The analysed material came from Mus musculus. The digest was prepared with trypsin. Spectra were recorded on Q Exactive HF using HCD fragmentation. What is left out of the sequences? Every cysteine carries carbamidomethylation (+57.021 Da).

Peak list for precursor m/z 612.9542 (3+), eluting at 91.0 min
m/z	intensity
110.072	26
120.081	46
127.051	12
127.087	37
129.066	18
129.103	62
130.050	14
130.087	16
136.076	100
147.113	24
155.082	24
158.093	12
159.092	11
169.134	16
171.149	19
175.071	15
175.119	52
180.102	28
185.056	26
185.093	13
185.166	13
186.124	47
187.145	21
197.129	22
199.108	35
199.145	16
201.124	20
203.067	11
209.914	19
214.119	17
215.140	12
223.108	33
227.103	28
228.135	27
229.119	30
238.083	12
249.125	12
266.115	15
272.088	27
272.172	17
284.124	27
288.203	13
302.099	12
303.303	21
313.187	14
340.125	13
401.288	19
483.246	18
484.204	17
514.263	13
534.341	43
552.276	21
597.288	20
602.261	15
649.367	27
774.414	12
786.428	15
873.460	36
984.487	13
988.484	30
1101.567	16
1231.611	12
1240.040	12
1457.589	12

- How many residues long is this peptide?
  16 residues long.

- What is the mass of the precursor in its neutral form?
  It comes to 1835.841 Da, via (m/z − 1.00728) × 3.

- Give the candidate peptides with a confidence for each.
  DSSYGPEIDSHDFVLR (very strong, 99%)

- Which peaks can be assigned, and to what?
  immonium Y at 136.08, y1 at 175.12, immonium F at 120.08, y4 at 534.34, y7 at 873.46, y8 at 988.48, GPE internal at 284.12, y5 at 649.37, b3-H2O at 272.09, b2-H2O at 185.06, immonium H at 110.07, y9 at 1101.57, y6 at 786.43, GPE-H2O internal at 266.12, a2 at 175.07, y2 at 288.20, DSH internal at 340.13, y1-NH3 at 158.09, b2 at 203.07

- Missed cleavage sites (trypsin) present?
  There are none.

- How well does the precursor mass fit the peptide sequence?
  The calculated value is m/z 612.9515, and the resulting error is +4.4 ppm.

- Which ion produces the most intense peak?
  m/z 136.076 is assigned as immonium Y, that is, the immonium ion of tyrosine.